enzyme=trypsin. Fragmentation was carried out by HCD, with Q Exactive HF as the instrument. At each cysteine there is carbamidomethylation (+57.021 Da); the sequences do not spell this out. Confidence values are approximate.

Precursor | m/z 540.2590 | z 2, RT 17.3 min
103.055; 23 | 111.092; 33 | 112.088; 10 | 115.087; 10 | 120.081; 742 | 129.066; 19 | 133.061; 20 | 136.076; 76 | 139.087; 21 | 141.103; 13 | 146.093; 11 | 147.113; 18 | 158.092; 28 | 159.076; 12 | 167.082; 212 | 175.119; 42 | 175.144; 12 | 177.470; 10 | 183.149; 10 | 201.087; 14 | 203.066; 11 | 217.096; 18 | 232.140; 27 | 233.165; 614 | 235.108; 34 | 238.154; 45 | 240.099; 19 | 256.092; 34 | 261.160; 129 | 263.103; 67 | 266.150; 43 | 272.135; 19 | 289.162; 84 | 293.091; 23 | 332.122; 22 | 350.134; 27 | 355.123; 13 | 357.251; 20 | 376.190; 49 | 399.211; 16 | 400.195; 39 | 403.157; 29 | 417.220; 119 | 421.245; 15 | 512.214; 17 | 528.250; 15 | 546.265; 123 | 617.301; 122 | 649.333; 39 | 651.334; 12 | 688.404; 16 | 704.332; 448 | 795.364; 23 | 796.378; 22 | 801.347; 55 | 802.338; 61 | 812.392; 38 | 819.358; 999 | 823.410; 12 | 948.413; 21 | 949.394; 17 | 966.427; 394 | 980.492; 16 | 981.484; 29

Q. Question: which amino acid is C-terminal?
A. Arginine, R.

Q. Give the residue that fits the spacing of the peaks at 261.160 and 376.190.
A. The residue mass of aspartate (D) is 115.027, which matches the gap of 115.030.

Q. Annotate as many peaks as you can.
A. 175.119 = y1 +R | 232.140 = y2 +G | 289.162 = y3 +G | 417.220 = y4 +Q | 546.265 = y5 +E | 617.301 = y6 +A | 704.332 = y7 +S | 819.358 = y8 +D | 966.427 = y9 +F | 261.160 = b2 +IF | 376.190 = b3 +D | 158.092 = y1-NH3 | 272.135 = y3-NH3 | 399.211 = y4-H2O | 400.195 = y4-NH3 | 528.250 = y5-H2O | 801.347 = y8-H2O | 802.338 = y8-NH3 | 948.413 = y9-H2O | 949.394 = y9-NH3 | 233.165 = a2 | 159.076 = internal-SA | 201.087 = internal-AE | 203.066 = internal-DS | 235.108 = internal-FD-CO | 263.103 = internal-FD | 332.122 = internal-FDS-H2O | 350.134 = internal-FDS | 112.088 = imm(R-NH3) | 120.081 = imm(F)

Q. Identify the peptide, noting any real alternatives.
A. IFDSAEQGGR (confidence 0.99)

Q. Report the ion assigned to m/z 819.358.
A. m/z 819.358 corresponds to y8, i.e. the last 8 residues (DSAEQGGR), charge 1+.

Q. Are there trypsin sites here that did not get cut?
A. Zero missed sites.

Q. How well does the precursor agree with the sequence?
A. The m/z should be 540.2594 in theory, so the error is -0.8 ppm.